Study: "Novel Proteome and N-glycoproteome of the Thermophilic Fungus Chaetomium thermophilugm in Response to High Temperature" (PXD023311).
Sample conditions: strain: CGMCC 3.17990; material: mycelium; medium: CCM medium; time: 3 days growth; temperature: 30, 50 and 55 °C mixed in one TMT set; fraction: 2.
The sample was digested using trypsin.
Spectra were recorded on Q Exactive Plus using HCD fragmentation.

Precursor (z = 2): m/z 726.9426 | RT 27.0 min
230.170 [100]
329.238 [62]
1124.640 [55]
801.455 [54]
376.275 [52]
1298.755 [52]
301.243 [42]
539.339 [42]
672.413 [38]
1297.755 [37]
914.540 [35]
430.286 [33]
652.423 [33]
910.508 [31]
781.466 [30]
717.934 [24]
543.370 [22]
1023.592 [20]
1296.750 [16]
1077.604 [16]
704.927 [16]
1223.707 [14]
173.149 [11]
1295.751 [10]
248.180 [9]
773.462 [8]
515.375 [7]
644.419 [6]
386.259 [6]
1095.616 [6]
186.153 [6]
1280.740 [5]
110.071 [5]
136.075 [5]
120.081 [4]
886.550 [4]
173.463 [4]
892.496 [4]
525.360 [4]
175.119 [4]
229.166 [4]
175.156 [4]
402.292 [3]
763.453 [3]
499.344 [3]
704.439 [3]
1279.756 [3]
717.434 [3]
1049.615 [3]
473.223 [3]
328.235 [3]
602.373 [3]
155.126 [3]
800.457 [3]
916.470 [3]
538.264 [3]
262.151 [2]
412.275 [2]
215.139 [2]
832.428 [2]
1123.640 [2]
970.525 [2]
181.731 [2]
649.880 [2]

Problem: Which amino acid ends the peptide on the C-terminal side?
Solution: Residue: lysine (K).

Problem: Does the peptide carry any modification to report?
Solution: Yes, namely a TMT 6/10/11-plex tag on the N-terminus and a TMT 6/10/11-plex tag on K8.

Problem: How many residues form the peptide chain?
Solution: Residues: 8.

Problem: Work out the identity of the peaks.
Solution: y1 at 376.275, y2 at 539.339, y3 at 652.423, y4 at 781.466, y5 at 910.508, y6 at 1023.592, y7 at 1124.640, b1 at 329.238, b2 at 430.286, b3 at 543.370, b4 at 672.413, b5 at 801.455, b6 at 914.540, b7 at 1077.604, y4-H2O at 763.453, y5-H2O at 892.496, b2-H2O at 412.275, b3-H2O at 525.360, a1 at 301.243, a2 at 402.292, a3 at 515.375, a4 at 644.419, a5 at 773.462, a6 at 886.550, a7 at 1049.615, prec-H2O++ at 717.934, internal TL at 215.139, internal TLEE at 473.223, imm Y at 136.075, whole tag at 230.170

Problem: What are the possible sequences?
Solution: (tmt)-VTLEELYK(tmt) (0.90)

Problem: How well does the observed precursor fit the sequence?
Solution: Calculation gives m/z 726.9393, hence an error of +4.5 ppm.

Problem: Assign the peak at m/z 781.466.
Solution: The identity of the m/z 781.466 peak is y4: the last 4 residues (ELYK), charge 1+.

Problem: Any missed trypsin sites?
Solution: Missed cleavages: none.